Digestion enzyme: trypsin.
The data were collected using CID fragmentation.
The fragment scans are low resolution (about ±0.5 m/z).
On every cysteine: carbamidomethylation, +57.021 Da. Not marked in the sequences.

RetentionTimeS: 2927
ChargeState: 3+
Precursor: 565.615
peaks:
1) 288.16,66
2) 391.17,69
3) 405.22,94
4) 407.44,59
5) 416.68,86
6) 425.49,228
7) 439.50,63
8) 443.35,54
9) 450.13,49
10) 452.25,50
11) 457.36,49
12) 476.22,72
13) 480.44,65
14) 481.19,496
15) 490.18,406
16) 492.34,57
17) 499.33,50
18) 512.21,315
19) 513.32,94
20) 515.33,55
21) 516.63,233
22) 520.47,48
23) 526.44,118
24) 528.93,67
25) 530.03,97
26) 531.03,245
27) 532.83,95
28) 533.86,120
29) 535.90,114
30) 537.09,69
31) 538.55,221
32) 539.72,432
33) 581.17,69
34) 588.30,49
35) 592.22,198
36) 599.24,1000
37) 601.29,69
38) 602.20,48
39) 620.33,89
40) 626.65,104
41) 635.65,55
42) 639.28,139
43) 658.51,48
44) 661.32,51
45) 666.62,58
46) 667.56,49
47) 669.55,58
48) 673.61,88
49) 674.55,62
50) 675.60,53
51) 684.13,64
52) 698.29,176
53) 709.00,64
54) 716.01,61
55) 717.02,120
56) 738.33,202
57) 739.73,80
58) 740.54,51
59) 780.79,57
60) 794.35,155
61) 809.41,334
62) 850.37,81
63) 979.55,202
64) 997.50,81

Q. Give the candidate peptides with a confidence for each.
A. (-17.03)-QIREEVASTVSSSYR (almost certain, 99%)

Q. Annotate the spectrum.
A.
512.21 y4
599.24 y5 +S
698.29 y6 +V
639.28 b5
738.33 b6 +V
809.41 b7 +A
405.22 b7²⁺
997.50 b9 +ST
499.33 b9²⁺
592.22 b11²⁺ +VS
490.18 b9-H2O²⁺
539.72 b10-H2O²⁺
513.32 y4 13C

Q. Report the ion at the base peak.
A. The ion y5 gives the peak at m/z 599.24; it corresponds to the last 5 residues (SSSYR), charge 1+.

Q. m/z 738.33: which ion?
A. m/z 738.33 represents b6, namely the first 6 residues (QIREEV), charge 1+.

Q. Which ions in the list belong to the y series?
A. y4, y5 and y6.

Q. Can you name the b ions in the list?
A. b5, b6, b7, b9 and b11.